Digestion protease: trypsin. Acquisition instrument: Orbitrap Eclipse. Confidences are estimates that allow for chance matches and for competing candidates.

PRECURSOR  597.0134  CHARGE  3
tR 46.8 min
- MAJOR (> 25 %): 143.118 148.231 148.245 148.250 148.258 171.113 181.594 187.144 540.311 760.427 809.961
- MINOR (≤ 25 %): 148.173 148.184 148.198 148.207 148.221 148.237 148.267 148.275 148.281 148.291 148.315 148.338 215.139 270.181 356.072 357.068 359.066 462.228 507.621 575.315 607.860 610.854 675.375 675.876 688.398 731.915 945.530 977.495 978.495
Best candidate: GLVGIEFKEKLLSAER (firm)
PTMs: none; Monoisotopic mass: 1788.0145 Da; Error: +2.1 ppm; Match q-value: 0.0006; Protein's organism: Homo sapiens; Measured neutral mass: 1788.018 Da; Stretches of unproven order: G1-L2, F7-K8, E9-K10, S13-R16
Explained peaks:
143.118: a2
171.113: b2
270.181: b3
462.228: y4
540.311: y14(3+)
575.315: y5
607.860: b11(2+)
610.854: y10(2+)
675.375: y11(2+)
688.398: y6
731.915: y12(2+)
760.427: y13(2+)
809.961: y14(2+)
945.530: y8